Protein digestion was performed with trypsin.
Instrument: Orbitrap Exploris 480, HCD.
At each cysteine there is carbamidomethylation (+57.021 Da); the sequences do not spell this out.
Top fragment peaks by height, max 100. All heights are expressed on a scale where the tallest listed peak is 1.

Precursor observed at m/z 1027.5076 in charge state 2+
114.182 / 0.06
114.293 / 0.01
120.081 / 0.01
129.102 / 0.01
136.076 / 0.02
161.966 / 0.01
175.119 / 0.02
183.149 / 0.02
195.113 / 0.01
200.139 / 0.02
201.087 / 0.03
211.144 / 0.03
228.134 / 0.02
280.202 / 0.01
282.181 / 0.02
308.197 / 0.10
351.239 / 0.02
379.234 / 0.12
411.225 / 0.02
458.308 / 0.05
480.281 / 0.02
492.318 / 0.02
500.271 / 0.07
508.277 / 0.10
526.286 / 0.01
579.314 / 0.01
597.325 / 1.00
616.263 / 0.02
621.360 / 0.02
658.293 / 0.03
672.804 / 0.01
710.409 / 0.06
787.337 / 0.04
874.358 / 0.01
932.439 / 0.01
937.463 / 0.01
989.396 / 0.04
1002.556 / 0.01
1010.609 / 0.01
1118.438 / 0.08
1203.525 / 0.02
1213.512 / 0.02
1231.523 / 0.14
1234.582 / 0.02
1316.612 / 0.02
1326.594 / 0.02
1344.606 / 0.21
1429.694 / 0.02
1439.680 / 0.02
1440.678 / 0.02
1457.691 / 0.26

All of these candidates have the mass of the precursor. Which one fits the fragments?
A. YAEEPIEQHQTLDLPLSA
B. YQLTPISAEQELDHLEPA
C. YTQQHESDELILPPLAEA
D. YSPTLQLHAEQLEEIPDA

C, YTQQHESDELILPPLAEA. Per candidate, the matched b and y ions number 2 for A, 0 for B, 12 for C and 0 for D.

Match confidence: near certain, 99%
Annotation:
mz,ion
136.08,immonium Y
183.15,int. LP-CO
195.11,int. PP
201.09,y2-H2O
211.14,int. LP
282.18,int. PLA
308.20,int. LPP
379.23,int. PPLA
411.23,int. PLAE
500.27,y5
508.28,int. PPLAE
579.31,y6-H2O
597.33,y6
616.26,b10++
658.29,b5
672.80,b11++
710.41,y7
787.34,b6
937.46,y17-NH3++
989.40,b8
1118.44,b9
1203.53,a10
1213.51,b10-H2O
1231.52,b10
1316.61,a11
1326.59,b11-H2O
1344.61,b11
1429.69,a12
1439.68,b12-H2O
1440.68,b12-H2O iso1
1457.69,b12